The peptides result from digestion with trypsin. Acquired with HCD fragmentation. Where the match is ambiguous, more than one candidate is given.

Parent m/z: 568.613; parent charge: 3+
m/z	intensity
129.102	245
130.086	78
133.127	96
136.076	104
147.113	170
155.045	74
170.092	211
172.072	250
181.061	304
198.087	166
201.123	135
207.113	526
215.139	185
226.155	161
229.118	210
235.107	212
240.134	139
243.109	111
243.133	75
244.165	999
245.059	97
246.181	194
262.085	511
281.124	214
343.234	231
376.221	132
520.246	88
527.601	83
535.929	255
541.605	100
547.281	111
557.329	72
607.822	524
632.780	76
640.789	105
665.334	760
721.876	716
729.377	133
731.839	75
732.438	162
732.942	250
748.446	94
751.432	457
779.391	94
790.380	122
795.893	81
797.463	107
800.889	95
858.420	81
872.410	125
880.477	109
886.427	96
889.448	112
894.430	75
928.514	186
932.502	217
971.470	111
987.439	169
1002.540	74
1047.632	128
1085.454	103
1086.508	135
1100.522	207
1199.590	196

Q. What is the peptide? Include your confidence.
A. NM(ox)LDTRVEGDVDVPK
Certainty: 0.99

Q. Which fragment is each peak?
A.
y1-H2O+ 129.102
y1-NH3+ 130.086
y1+ 147.113
b2-CH4SO+ 198.087
y2-H2O+ 226.155
y2+ 244.165
b2-NH3+ 245.059
b2+ 262.085
y3+ 343.234
p-CH4SO+++ 547.281
y5+ 557.329
y11++ 607.822
y12++ 665.334
y13++ 721.876
y7+ 729.377
y8+ 858.420

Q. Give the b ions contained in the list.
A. b2.

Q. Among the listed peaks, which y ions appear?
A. y1, y2, y3, y5, y7, y8, y11, y12 and y13.

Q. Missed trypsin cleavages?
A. Yes, 1: after R6.